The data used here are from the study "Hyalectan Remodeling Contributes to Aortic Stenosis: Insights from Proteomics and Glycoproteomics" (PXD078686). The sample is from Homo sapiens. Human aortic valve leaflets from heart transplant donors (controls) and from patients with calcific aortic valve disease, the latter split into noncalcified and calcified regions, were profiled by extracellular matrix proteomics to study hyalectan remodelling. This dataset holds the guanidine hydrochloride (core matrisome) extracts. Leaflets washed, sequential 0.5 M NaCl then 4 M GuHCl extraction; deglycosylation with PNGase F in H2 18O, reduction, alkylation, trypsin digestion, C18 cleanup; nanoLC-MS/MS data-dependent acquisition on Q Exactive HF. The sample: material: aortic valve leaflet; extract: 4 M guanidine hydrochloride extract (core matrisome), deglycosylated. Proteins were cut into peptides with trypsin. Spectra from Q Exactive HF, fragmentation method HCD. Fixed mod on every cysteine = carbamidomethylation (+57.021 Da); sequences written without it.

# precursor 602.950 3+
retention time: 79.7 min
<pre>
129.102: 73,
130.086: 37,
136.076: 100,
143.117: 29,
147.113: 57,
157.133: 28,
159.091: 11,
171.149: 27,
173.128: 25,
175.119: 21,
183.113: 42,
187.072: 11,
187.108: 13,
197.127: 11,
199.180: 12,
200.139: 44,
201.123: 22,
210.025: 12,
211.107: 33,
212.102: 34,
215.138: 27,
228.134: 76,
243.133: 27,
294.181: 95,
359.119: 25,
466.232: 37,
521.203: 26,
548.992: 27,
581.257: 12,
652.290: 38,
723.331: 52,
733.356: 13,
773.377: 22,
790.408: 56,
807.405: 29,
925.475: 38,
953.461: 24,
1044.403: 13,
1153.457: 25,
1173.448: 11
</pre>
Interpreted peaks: 147.113 [y_1 +K], 294.181 [y_2 +F], 466.232 [y_4 +GD], 581.257 [y_5 +D], 652.290 [y_6 +A], 723.331 [y_7 +A], 228.134 [b_2 +LN], 790.408 [b_7], 129.102 [y_1-H2O], 130.086 [y_1-NH3], 211.107 [b_2-NH3], 773.377 [b_7-NH3], 200.139 [a_2], 187.072 [internal AD], 359.119 [internal ADGD], 136.076 [Imm-Y]
Best hit: LNLEAINYMAADGDFK + a sodium ion in place of a proton (+21.982 Da) (site open)
Assignment confidence: fairly confident
Alternatives: none
Protein match: Galectin-1 (LGALS1, P09382)
Taxon: Homo sapiens
Observed mass: 1805.828 Da